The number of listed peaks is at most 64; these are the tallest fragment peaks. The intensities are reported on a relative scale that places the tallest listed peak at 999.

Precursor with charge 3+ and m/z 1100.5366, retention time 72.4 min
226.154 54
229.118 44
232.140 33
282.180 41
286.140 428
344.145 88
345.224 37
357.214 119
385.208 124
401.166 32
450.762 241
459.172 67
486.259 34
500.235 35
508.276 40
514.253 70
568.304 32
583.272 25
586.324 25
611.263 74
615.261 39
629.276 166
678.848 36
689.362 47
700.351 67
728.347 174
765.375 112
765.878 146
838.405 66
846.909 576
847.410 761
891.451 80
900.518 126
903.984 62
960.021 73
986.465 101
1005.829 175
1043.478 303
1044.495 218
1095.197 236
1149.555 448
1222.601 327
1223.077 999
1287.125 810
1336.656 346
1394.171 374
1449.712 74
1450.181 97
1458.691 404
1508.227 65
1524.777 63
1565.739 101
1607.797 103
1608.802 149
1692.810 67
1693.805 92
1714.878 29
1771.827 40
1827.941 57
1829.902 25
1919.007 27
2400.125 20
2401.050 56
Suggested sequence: GLDVEDVKFVINYDYPNSSEDYVHRIGR
Confidence: fairly confident
PTMs: none | Monoisotopic mass: 3298.5895 Da | Explained intensity: 39% | Organism: Mus musculus | Observed mass: 3298.588 Da | Order taken from the database: G1-D3, K8-D14, P16-E20, Y22-R25, G27-R28
What each peak is: 232.14: y2, 286.14: b3, 344.15: internal DVE, 345.22: y3, 357.21: a4, 385.21: b4, 450.76: y7^2, 459.17: internal DVED, 486.26: a5, 508.28: y8^2, 514.25: b5, 611.26: b6-H2O, 629.28: b6, 700.35: a7, 728.35: b7, 765.38: y13^2, 765.88: y13^2+i, 846.91: y14^2, 847.41: y14^2+i, 900.52: y7, 1607.80: b14, 1608.80: b14+i, 1692.81: y14, 1693.81: y14+i

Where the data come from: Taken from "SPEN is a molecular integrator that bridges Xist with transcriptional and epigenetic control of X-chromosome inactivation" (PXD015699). Sampled organism(s): Mus musculus. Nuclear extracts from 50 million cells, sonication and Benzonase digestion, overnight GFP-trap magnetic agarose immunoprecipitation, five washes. Sample details: material: nuclear extract; extract: GFP-trap immunoprecipitate. Proteolysis was carried out with trypsin. The spectra come from Q Exactive HF-X, and fragmentation was by HCD.